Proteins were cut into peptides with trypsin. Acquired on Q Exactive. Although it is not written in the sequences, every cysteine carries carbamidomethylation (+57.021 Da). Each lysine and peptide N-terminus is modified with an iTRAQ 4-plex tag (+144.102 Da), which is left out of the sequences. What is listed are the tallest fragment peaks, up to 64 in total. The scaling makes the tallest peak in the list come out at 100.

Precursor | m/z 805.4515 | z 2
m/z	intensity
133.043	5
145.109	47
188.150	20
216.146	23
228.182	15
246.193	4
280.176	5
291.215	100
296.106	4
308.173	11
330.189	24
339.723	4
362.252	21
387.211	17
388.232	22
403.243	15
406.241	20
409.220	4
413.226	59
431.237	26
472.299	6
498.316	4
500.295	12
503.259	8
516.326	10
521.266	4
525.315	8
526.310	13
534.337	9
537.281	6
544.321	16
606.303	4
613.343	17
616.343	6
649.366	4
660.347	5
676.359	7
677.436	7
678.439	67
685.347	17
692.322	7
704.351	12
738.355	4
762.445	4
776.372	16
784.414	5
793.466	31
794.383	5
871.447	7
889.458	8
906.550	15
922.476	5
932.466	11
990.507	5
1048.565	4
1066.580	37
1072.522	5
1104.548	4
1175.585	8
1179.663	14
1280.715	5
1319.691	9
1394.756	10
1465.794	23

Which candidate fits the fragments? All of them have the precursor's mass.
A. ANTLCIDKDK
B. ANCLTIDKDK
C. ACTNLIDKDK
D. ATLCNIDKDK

Chosen: A (ANTLCIDKDK). A count of matched b and y ions gives 17 for A, 13 for B, 11 for C and 11 for D.

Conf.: 99%
Fragment assignments:
mz,ion
291.215,y1 +K
406.241,y2 +D
678.439,y3 +K
793.466,y4 +D
906.550,y5 +I
1066.580,y6 +C
1179.663,y7 +L
1280.715,y8 +T
1394.756,y9 +N
216.146,b1 +A
330.189,b2 +N
431.237,b3 +T
544.321,b4 +L
704.351,b5 +C
932.466,b7 +ID
1319.691,b9 +KD
660.347,b9²⁺
388.232,y2-H2O
1048.565,y6-H2O
413.226,b3-H2O
526.310,b4-H2O
188.150,a1
403.243,a3
516.326,a4
676.359,a5
503.259,internal DKD
616.343,internal IDKD
133.043,imm C(cam)
145.109,tag ion